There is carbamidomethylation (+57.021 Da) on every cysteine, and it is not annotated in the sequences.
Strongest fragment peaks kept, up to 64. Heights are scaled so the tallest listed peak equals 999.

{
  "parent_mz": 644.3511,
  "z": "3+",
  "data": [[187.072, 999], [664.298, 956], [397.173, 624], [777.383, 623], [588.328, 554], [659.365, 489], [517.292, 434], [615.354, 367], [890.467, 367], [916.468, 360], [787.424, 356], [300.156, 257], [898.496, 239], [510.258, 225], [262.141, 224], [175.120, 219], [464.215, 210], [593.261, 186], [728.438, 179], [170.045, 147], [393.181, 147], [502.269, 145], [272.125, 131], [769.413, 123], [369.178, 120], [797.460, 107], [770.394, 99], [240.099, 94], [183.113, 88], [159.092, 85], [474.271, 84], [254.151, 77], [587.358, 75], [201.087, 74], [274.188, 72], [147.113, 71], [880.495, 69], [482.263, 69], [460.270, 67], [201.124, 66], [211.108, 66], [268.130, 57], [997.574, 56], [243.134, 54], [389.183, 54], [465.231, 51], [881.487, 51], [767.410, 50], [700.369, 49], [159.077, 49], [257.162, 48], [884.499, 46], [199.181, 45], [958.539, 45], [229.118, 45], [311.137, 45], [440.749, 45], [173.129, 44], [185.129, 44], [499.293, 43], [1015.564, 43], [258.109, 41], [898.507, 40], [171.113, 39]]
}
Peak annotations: W immonium 159.09 | y1 175.12 | y2-NH3 257.16 | y2 274.19 | int PSGF 389.18 | y3 460.27 | a5 474.27 | b5 502.27 | y4 517.29 | a6 587.36 | y5 588.33 | b6 615.35 | y6 659.37 | b7 728.44 | y7-NH3 770.39 | y7 787.42 | b8-H2O 797.46 | b9-H2O 898.51 | y8 916.47 | b10-H2O 997.57
Candidate sequences:
1. LPSGFLLSTVEQAAGWVR (98%)
Precursor mass error: +0.1 ppm
Cleavages seen: 11 of 17
Protein's organism: Streptomyces rimosus
Precursor neutral mass: 1930.031 Da
Residues the ladder does not order: L1-F5, S8-V10

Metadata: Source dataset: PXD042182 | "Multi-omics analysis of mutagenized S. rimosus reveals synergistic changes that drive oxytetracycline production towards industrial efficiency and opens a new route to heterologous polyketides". Sample organism: Streptomyces rimosus subsp. rimosus. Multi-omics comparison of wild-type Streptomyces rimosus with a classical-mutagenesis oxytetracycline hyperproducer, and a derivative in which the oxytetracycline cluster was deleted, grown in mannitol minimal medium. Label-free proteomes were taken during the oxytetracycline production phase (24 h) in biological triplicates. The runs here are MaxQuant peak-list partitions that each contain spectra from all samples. The sample: material: cells. Digested with trypsin. For these measurements the instrument was Q Exactive HF. These are deconvoluted peaks, so an ion of higher charge, the precursor included, can appear at its 1+ m/z.